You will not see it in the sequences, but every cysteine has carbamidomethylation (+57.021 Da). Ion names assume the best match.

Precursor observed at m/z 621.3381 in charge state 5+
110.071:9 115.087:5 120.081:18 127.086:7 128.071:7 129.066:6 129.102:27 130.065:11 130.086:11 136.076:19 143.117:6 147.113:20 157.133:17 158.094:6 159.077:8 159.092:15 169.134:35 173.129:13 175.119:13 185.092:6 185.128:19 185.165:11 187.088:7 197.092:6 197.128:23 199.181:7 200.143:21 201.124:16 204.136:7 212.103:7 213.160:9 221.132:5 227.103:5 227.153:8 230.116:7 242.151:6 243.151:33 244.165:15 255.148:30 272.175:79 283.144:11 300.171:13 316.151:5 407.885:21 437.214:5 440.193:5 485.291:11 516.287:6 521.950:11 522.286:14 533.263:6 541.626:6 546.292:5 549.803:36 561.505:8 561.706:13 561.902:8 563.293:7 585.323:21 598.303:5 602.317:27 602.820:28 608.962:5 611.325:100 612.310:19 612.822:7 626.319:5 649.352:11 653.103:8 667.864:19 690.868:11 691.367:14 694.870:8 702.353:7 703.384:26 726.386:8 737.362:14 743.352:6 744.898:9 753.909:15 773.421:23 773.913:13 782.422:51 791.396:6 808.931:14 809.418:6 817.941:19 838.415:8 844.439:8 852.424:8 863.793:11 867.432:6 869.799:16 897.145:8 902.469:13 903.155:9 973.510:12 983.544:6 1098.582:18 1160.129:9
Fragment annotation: 129.066 [int. AG], 136.076 [immonium Y], 157.133 [int. AL-28], 158.094 [y1-17], 159.077 [int. GT], 159.092 [immonium W], 169.134 [int. PV-28], 173.129 [int. SL-28], 175.119 [y1], 185.128 [int. AL], 197.128 [int. PV], 201.124 [int. SL], 212.103 [int. AGT-18], 227.103 [int. PE], 230.116 [int. AGT], 243.151 [y4^2], 255.148 [y2-17], 272.175 [y2], 300.171 [b2], 407.885 [y11^3], 485.291 [y4], 521.950 [y15^3], 522.286 [y15^3 iso1], 561.505 [y27^5], 561.706 [y27^5 iso1], 561.902 [y27^5 iso2], 602.317 [y11-18^2], 602.820 [y11-17^2], 611.325 [y11^2], 667.864 [y12^2], 690.868 [b12-17^2], 691.367 [b12-17^2 iso1], 694.870 [y13-17^2], 703.384 [y13^2], 726.386 [b13-17^2], 744.898 [y14-18^2], 753.909 [y14^2], 773.421 [y15-18^2], 773.913 [y15-17^2], 782.422 [y15^2], 808.931 [y16-18^2], 809.418 [y16-17^2], 817.941 [y16^2], 869.799 [y25^3], 902.469 [y18-17^2]
Match: WLPVSLRPVYADAAGTALPAARPEDGRPR
ID confidence: 0.90
Elemental formula: C139H220N42O39; Error: +0.6 ppm; Bonds covered: 11 of 28; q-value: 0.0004; Neutral mass: 3101.654 Da

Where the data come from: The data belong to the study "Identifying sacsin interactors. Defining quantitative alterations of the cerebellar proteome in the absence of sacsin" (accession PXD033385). Species listed for the study: Homo sapiens and Mus musculus. Sample conditions: strain: C57BL/6; material: cerebellum; genotype: wild type; extract: whole tissue lysate (8 M urea); method: Orbitrap Exploris 480. Digested with trypsin. Peptide fragmentation: HCD.